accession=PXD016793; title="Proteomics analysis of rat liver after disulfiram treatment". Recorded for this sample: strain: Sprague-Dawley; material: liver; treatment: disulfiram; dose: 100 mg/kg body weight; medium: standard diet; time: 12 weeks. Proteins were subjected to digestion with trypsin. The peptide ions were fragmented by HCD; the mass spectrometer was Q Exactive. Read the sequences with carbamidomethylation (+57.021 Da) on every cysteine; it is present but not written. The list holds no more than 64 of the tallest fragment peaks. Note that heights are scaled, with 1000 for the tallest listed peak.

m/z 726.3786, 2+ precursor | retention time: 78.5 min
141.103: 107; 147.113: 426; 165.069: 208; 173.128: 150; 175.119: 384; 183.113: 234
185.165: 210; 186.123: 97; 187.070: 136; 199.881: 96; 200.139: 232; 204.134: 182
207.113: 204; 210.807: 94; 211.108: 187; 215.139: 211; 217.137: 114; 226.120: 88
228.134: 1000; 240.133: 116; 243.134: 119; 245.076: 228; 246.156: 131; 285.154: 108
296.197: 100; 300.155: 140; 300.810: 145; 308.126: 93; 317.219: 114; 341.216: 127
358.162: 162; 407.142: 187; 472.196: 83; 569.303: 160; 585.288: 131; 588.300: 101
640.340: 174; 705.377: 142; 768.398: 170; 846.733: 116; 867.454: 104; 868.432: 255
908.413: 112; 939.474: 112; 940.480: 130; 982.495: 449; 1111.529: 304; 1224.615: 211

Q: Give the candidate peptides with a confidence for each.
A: LNLEDVQAHDLGK (0.99)

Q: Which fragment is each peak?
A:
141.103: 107 none; 147.113: 426 y1; 165.069: 208 none; 173.128: 150 none; 175.119: 384 none; 183.113: 234 none
185.165: 210 none; 186.123: 97 y2-18; 187.070: 136 none; 199.881: 96 none; 200.139: 232 a2; 204.134: 182 y2
207.113: 204 none; 210.807: 94 none; 211.108: 187 b2-17; 215.139: 211 int LE-28; 217.137: 114 none; 226.120: 88 none
228.134: 1000 b2; 240.133: 116 none; 243.134: 119 int LE; 245.076: 228 int ED; 246.156: 131 none; 285.154: 108 none
296.197: 100 none; 300.155: 140 none; 300.810: 145 none; 308.126: 93 none; 317.219: 114 y3; 341.216: 127 b3
358.162: 162 int LED; 407.142: 187 none; 472.196: 83 none; 569.303: 160 y5; 585.288: 131 b5; 588.300: 101 none
640.340: 174 y6; 705.377: 142 none; 768.398: 170 y7; 846.733: 116 none; 867.454: 104 none; 868.432: 255 none
908.413: 112 none; 939.474: 112 none; 940.480: 130 none; 982.495: 449 y9; 1111.529: 304 y10; 1224.615: 211 y11

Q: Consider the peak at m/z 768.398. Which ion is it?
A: m/z 768.398: y7, the last 7 residues (QAHDLGK), charge 1+.

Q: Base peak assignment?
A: The ion b2 accounts for m/z 228.134: the first 2 residues (LN), charge 1+.

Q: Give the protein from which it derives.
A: 60 kDa heat shock protein, mitochondrial (Hspd1, P63039), residues 332 to 344; the same sequence is also encoded elsewhere (other genes: 1).

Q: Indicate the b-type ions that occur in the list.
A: b2, b3 and b5.